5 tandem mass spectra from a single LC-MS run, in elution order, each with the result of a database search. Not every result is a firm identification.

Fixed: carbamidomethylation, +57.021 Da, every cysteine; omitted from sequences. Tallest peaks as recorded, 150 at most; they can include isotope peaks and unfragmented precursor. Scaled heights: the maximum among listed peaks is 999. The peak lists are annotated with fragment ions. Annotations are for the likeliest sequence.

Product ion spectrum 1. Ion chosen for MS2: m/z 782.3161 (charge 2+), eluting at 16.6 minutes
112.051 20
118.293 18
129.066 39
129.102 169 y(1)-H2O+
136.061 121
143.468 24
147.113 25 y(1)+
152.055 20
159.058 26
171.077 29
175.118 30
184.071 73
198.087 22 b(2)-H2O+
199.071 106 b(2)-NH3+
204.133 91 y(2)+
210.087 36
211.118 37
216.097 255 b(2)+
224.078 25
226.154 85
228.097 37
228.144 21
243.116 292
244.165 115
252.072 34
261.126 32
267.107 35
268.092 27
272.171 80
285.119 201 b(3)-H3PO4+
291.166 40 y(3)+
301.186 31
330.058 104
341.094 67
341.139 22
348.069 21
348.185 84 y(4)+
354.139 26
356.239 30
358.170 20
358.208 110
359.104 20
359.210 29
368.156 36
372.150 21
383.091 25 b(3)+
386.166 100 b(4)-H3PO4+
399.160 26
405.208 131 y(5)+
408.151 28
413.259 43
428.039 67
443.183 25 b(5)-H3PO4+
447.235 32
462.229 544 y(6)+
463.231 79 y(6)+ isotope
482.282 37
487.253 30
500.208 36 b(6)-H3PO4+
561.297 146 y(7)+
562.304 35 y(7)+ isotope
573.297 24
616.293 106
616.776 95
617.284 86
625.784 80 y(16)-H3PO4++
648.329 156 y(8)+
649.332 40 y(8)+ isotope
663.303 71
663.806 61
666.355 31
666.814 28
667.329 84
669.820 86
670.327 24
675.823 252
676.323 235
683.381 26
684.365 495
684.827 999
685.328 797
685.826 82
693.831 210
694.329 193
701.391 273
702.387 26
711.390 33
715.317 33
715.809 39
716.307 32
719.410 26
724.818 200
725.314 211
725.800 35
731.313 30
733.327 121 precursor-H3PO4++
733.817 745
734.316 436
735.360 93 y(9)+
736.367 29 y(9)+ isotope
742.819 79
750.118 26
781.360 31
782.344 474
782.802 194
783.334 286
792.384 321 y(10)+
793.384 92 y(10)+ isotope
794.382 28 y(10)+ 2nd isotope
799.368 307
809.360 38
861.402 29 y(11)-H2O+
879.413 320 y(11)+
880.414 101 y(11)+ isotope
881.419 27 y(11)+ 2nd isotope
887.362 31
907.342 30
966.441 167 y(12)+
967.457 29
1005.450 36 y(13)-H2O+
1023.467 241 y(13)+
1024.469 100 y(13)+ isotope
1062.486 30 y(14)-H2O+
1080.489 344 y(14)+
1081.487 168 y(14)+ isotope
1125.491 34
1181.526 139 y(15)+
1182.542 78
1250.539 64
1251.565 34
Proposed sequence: TNS(ph)TGGSSGSSVGGGSGK
Match confidence: 99%
Elemental formula: C55H95N20O31P
Bonds covered: 16 of 17

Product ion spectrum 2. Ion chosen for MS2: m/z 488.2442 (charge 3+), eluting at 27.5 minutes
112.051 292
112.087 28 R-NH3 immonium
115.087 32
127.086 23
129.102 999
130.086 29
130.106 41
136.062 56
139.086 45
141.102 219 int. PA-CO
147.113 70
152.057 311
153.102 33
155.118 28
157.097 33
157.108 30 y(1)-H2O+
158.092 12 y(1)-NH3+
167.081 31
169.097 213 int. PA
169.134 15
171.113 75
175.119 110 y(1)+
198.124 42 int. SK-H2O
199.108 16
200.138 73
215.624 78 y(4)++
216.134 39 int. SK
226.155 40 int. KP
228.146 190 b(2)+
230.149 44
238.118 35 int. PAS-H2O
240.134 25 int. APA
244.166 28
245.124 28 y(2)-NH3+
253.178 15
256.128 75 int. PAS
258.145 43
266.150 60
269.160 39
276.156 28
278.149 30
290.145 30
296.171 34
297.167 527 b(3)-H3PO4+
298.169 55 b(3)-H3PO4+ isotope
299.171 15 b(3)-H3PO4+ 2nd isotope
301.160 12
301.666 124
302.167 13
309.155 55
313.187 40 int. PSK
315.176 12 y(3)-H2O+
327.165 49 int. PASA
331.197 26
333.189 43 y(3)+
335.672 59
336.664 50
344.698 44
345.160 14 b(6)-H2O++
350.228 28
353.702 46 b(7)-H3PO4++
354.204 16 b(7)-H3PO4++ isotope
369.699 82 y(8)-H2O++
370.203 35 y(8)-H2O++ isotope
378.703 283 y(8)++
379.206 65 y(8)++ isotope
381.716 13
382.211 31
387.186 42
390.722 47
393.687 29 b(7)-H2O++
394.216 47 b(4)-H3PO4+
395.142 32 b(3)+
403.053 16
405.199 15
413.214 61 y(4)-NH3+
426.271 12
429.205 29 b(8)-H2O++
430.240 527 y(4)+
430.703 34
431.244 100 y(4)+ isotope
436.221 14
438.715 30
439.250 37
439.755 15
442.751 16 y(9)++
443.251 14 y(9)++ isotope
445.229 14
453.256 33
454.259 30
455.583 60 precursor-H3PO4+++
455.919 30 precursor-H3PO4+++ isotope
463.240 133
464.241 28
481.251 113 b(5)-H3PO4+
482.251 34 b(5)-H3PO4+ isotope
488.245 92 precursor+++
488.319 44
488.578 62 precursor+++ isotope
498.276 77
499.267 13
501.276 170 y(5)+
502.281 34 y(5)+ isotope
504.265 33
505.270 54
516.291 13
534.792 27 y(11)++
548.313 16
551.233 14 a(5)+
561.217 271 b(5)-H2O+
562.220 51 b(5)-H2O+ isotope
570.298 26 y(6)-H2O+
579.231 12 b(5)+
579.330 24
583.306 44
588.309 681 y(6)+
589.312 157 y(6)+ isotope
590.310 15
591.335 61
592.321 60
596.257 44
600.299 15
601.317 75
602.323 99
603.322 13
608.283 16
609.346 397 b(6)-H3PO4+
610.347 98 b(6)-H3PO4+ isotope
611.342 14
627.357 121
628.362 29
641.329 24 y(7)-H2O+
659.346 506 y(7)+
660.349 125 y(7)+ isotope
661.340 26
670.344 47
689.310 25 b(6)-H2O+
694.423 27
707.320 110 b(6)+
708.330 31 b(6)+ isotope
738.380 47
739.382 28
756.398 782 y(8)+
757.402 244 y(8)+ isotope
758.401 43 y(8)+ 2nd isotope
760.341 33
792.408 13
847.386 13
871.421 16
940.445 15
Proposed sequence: RAS(ph)PSKPASAPASR
Match confidence: 99%
Elemental formula: C57H100N21O22P
Bonds covered: 10 of 13

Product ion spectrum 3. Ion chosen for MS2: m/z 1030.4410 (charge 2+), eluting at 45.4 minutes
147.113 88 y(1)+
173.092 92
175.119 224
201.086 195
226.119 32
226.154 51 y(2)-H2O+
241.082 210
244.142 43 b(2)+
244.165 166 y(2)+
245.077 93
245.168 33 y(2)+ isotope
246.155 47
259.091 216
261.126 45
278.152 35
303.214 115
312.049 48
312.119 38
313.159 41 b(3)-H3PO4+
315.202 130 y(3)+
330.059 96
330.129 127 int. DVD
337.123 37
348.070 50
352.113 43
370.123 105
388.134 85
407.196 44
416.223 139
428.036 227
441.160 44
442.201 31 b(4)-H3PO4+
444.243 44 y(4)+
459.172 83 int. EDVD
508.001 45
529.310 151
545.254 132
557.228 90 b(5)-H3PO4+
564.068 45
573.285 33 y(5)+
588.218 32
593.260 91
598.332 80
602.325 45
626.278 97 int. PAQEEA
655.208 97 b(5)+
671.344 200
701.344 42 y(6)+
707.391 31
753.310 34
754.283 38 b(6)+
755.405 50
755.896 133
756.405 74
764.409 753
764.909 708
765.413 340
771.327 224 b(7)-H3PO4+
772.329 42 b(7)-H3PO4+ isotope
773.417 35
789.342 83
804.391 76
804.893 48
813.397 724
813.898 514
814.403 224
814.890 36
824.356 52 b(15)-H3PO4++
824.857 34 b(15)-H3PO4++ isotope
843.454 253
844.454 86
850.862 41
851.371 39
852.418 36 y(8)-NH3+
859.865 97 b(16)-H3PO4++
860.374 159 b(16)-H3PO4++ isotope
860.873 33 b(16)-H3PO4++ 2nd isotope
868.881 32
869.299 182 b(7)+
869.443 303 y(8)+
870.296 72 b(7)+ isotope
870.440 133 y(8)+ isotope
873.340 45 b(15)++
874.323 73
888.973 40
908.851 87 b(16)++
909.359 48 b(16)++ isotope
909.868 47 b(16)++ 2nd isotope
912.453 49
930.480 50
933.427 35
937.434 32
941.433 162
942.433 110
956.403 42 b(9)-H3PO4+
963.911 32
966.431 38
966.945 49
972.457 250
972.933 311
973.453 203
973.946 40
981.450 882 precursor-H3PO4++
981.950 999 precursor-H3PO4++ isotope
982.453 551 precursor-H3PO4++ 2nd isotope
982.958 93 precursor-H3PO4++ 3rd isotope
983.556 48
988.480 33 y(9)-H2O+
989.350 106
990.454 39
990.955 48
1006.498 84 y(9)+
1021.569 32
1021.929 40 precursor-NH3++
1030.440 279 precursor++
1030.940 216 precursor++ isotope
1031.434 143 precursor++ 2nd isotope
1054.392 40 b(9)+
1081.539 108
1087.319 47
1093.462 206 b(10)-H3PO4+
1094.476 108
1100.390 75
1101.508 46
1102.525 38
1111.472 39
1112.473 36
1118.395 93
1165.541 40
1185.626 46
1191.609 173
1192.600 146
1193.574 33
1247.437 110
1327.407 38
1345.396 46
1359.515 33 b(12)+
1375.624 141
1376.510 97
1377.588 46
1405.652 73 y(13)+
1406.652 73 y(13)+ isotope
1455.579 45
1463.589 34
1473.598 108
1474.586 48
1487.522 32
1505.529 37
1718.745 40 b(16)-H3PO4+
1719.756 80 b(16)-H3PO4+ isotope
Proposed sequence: RSS(ph)EDVDGQHPAQEEAPK
Match confidence: 50%
Alternative assignments: RS(ph)SEDVDGQHPAQEEAPK 50%

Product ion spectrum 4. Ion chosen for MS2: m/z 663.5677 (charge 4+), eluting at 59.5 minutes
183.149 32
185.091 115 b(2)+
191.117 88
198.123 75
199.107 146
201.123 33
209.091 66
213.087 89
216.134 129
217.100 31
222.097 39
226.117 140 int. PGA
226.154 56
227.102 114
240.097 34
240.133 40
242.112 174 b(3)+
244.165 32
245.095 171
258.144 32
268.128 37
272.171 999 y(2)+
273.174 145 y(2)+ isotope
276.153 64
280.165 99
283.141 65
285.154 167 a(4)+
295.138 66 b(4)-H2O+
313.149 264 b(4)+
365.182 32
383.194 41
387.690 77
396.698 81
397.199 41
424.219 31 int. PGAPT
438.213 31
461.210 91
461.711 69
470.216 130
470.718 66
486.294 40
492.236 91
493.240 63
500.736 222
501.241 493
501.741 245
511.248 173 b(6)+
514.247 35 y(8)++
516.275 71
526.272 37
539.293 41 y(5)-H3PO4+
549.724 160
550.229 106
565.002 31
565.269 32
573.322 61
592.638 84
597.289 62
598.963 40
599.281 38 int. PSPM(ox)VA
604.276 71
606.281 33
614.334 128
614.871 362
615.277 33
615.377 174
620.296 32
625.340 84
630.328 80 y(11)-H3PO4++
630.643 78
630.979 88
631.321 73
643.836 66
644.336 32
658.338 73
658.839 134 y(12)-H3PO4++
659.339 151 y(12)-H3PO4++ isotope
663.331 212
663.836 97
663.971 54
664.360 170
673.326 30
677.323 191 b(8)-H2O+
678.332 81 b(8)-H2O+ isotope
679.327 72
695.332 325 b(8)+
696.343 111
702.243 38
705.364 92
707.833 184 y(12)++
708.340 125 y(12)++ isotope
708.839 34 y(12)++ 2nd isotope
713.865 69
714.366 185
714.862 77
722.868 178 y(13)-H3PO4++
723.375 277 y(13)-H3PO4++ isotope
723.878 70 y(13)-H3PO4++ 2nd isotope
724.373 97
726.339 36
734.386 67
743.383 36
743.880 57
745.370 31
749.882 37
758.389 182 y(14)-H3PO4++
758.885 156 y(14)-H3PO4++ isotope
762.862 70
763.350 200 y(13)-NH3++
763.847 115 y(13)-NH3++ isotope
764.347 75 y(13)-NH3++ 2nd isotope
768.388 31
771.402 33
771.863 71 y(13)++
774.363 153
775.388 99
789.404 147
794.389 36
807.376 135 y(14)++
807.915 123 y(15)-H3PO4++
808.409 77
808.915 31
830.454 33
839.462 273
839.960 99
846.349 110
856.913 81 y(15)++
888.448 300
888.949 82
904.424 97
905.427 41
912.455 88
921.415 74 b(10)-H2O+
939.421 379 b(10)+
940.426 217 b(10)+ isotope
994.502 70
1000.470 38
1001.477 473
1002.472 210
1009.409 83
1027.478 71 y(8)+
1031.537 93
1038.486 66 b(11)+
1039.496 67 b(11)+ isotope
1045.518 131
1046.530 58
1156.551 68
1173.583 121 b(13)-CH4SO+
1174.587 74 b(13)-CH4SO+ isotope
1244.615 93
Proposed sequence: SPGAPTPSPM(ox)VAQGTQTPHRPST(ph)PR
Match confidence: 80%
Alternative assignments: SPGAPTPSPM(ox)VAQGTQTPHRPS(ph)TPR 15%

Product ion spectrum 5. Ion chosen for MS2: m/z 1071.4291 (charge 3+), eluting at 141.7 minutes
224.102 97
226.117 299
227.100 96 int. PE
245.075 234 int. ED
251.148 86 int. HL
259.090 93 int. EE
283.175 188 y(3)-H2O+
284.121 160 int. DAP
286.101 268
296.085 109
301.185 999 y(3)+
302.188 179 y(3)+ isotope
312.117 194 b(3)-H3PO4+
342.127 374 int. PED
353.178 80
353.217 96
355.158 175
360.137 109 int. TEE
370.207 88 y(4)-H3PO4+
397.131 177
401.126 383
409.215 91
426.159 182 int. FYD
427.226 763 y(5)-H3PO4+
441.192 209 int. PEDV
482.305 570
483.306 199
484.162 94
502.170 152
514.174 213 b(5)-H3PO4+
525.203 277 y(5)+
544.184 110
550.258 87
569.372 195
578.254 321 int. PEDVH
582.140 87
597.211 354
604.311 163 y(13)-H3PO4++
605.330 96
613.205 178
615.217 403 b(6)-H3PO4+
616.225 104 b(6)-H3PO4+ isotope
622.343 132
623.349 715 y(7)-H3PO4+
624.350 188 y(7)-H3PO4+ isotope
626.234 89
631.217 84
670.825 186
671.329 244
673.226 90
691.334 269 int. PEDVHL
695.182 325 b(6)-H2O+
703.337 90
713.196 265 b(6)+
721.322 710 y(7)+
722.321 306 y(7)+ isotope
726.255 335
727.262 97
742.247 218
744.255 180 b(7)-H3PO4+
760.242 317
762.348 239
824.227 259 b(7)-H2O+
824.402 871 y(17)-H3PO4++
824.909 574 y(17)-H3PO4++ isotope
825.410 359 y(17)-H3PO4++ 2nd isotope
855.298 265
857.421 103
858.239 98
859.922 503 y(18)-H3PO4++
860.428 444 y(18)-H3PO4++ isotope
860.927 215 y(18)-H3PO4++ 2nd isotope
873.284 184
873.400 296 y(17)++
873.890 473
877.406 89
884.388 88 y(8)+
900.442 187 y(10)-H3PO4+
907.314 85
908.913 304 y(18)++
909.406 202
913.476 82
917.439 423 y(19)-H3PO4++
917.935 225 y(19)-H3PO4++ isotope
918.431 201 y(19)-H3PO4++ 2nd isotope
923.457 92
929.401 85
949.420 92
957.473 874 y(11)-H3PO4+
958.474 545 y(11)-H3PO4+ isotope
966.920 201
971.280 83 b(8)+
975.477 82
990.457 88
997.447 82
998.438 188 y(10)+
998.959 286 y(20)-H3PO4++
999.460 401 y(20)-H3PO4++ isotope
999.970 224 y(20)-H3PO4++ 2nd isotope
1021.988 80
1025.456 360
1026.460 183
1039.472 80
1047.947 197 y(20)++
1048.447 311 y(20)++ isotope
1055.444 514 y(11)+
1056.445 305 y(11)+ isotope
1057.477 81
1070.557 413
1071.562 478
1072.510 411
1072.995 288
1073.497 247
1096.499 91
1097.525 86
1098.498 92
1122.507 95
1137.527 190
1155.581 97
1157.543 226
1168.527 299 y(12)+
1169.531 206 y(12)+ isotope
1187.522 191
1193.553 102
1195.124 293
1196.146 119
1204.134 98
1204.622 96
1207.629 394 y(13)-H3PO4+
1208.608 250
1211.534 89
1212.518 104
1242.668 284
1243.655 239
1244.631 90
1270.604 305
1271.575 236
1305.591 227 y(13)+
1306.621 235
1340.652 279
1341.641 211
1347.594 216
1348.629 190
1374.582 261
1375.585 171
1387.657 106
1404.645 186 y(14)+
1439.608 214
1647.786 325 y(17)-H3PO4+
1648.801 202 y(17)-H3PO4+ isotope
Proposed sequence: (ac)-AS(ph)ESDTEEFYDAPEDVHLGGGYPVGS(ph)PGK
Match confidence: 55%
Alternative assignments: (ac)-ASES(ph)DTEEFYDAPEDVHLGGGYPVGS(ph)PGK 40%
From protein: WD repeat-containing protein 44 (WDR44, H9ZAC9)
Protein positions: 2-30
Organism: Macaca mulatta

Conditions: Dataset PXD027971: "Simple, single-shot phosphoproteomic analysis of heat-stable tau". Species listed for the study: Macaca mulatta and Rattus norvegicus. Sample details: material: dorsolateral prefrontal cortex; time: 25.3 years of age; age group: aged; extract: heat-stable fraction, TiO2 phosphopeptide enrichment. Protease for the digest: trypsin. For these measurements the instrument was Q Exactive.